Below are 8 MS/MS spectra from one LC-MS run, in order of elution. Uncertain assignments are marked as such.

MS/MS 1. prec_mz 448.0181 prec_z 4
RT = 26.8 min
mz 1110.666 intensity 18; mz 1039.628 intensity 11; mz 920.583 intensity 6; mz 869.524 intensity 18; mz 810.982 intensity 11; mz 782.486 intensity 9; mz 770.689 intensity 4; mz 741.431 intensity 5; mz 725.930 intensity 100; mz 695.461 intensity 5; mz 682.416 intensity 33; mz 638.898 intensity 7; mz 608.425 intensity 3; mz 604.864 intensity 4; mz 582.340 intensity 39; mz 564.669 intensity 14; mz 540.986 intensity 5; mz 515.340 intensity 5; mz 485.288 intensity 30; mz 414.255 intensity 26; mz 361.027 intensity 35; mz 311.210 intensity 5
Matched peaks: 725.930 is y14(2+), 582.340 is y6, 682.416 is y13(2+), 485.288 is y5, 564.669 is y17(3+), 810.982 is y16(2+), 638.898 is y12(2+), 920.583 is y9, 540.986 is y16(3+)
Suggested sequence: PAGLSSSLRPLKPAAAPR
Chance of being right: 0.90
Chemical formula: C79H137N25O22 | Monoisotopic mass: 1788.0370 Da | Error: +3.5 ppm | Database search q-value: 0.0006

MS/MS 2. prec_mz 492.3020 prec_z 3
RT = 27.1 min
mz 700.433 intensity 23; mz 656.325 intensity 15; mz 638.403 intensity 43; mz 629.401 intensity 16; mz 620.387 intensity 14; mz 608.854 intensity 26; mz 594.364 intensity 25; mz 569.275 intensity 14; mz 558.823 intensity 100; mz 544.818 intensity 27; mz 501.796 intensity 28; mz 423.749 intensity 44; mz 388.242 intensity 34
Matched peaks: 558.823 is b11(2+), 423.749 is b8(2+), 638.403 is b6, 501.796 is b10(2+), 700.433 is y7, 629.401 is y6, 620.387 is b6-H2O
Suggested sequence: RVAPLTHAVGNVLK
Chance of being right: 0.90
Chemical formula: C66H115N21O17 | Monoisotopic mass: 1473.8780 Da | Error: +4.2 ppm | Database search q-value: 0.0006

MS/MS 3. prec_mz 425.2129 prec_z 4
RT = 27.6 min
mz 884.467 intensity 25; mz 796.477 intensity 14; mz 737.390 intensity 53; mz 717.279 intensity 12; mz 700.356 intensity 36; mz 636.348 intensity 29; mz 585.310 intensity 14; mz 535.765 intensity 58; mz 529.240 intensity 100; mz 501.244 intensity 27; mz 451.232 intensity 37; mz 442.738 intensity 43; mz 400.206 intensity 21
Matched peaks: 529.240 is b4, 535.765 is y8(2+), 737.390 is y5, 442.738 is y6(2+), 451.232 is y3, 636.348 is y4, 501.244 is a4, 884.467 is y6, 585.310 is y9(2+)
Suggested sequence: NREEVGEFTK[Carbamidomethyl]FER
Chance of being right: 0.75
Other possibilities: none of these, probability 0.25

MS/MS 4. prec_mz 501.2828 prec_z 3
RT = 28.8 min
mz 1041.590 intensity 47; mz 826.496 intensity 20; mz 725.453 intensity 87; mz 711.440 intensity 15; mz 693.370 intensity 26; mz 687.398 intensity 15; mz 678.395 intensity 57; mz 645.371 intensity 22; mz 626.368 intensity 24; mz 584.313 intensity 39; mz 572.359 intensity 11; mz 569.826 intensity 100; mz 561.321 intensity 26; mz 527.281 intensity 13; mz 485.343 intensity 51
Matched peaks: 569.826 is y10(2+), 725.453 is y6, 485.343 is y4, 1041.590 is y9, 626.368 is y11(2+), 826.496 is y7
Suggested sequence: SYLPSQTPE[Methyl]PLKK
Chance of being right: 0.85
Other possibilities: none of these, probability 0.15
Chemical formula: C69H112N16O21 | Monoisotopic mass: 1500.8188 Da | Error: +5.2 ppm | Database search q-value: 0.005

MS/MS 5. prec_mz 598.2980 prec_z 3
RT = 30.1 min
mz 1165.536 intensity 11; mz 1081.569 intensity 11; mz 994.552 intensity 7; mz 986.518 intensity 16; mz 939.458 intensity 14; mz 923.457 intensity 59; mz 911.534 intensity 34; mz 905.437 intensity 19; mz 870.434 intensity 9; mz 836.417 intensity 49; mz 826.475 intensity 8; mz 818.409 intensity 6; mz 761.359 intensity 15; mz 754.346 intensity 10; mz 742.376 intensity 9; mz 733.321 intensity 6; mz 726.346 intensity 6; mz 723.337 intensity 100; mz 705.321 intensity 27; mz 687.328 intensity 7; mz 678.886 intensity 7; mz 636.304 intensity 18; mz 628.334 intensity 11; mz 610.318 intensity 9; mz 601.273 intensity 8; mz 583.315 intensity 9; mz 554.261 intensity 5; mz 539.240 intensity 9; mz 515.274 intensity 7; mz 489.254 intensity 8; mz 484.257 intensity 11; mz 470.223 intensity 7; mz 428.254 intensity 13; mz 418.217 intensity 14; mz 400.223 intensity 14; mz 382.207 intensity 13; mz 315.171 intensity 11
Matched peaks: 723.337 is y6, 923.457 is y8, 836.417 is y7, 705.321 is y6-H2O, 905.437 is y8-H2O, 636.304 is y5, 939.458 is b10-H2O, 418.217 is y3-H2O, 428.254 is b5, 628.334 is b7, 1165.536 is y10, 315.171 is b4, 870.434 is b9, 742.376 is b8, 610.318 is b7-H2O, 489.254 is y4-H2O, 818.409 is y7-H2O
Suggested sequence: VSAGLAENQSLSEAW[Oxidation]SK
Chance of being right: 0.70
Other possibilities: none of these, probability 0.30

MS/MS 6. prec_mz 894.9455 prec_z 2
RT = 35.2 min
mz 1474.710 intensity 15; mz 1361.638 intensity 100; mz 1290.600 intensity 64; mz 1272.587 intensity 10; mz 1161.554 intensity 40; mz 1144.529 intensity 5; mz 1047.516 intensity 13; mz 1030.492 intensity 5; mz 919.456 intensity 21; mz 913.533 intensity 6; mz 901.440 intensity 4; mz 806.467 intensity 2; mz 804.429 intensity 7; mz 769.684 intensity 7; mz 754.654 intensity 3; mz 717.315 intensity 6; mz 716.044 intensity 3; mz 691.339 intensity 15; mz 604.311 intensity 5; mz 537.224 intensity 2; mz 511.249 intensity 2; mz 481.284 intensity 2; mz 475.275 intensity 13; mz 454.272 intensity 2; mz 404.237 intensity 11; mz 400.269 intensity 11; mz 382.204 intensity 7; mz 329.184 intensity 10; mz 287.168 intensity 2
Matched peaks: 1361.638 is y12, 1290.600 is y11, 1161.554 is y10, 919.456 is y8, 1474.710 is y13, 691.339 is y6, 1047.516 is y9, 1272.587 is y11-H2O, 329.184 is SAGL internal, 804.429 is y7, 1030.492 is y9-NH3, 604.311 is y5, 1144.529 is y10-NH3, 901.440 is y8-H2O, 481.284 is b6-H2O
Suggested sequence: VSAGLAENQS[Formyl]LSEAWAK
Chance of being right: 0.90
Chemical formula: C77H121N21O28 | Monoisotopic mass: 1787.8690 Da | Error: +4.2 ppm | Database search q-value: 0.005 | Species: Arabidopsis thaliana

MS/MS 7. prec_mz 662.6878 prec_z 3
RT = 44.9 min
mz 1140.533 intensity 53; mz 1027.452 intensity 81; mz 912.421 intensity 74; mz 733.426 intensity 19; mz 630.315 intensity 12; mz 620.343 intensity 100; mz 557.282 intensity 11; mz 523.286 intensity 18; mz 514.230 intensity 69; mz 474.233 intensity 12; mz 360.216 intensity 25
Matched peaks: 620.343 is y5, 1027.452 is b8, 912.421 is b7, 514.230 is b8(2+), 1140.533 is b9, 733.426 is y6, 523.286 is y4, 474.233 is PYVN internal
Suggested sequence: LFVLDYHDLLLPYVNK with an aluminium ion in place of three protons (+23.958 Da); the site is not settled
Chance of being right: 0.40
Other possibilities: none of these, probability 0.60

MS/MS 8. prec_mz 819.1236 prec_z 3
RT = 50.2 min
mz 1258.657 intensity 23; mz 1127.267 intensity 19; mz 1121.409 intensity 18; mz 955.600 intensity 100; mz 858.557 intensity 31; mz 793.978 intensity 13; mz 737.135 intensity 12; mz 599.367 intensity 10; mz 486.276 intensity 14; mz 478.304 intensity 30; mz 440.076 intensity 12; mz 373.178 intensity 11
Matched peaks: 955.600 is y9, 858.557 is y8, 478.304 is y9(2+), 1258.657 is b13, 486.276 is b5, 373.178 is LGDS internal, 599.367 is b6
Suggested sequence: PGFAILGDSITEGLEPPALGILFK
Chance of being right: 0.60
Other possibilities: none of these, probability 0.40

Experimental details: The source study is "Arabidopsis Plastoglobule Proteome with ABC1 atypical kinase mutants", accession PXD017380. Taxonomy: Arabidopsis thaliana. The sample: strain: Col-0; time: 2.5 weeks growth; medium: soil, 16 hour photoperiod. Protein cleavage by trypsin. Data were collected on Q Exactive.